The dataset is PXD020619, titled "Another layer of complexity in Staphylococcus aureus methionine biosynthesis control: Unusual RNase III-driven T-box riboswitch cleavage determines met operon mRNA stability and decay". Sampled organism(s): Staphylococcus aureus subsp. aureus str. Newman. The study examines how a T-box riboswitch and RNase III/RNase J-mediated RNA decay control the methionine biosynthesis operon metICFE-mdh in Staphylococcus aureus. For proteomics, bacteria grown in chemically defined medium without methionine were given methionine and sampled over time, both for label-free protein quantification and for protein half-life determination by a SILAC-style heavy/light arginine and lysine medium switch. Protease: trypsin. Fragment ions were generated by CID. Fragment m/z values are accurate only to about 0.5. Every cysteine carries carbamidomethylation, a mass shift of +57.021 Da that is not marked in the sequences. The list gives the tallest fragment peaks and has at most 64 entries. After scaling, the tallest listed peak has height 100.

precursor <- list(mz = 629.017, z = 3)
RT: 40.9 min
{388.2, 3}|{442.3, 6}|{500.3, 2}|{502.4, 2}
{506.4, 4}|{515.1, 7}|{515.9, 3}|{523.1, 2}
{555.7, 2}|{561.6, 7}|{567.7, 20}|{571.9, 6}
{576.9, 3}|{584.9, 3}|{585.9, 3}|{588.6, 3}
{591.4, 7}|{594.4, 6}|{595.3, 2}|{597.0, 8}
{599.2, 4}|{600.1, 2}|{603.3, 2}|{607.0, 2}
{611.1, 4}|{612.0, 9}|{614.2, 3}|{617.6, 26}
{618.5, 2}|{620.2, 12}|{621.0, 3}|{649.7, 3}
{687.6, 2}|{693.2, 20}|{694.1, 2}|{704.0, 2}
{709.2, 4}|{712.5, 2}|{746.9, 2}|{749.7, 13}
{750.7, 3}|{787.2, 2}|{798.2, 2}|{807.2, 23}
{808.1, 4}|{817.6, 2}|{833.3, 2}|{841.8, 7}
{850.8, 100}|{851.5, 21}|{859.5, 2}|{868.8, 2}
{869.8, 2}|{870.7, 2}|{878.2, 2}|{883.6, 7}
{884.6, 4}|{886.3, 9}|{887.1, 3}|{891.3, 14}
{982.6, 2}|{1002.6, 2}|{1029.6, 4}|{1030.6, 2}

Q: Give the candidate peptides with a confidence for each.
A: NASDISTGKKPVEQLGIK
How sure: 99%

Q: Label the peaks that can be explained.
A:
mz,ion
388.2,b4
506.4,y9++
567.7,y16+++
693.2,y13++
749.7,y14++
807.2,y15++
850.8,y16++
883.6,y8
884.6,y8 isotope
886.3,y17++

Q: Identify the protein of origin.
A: Uncharacterized protein (NWMN_0860, A0A0H3K7T7), residues 140 to 157.

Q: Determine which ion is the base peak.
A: mz=850.8; ion=y16++; description=the last 16 residues (SDISTGKKPVEQLGIK), charge 2+

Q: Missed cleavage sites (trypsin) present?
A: 1, namely after K9.

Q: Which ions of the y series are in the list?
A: y8, y9, y13, y14, y15, y16 and y17.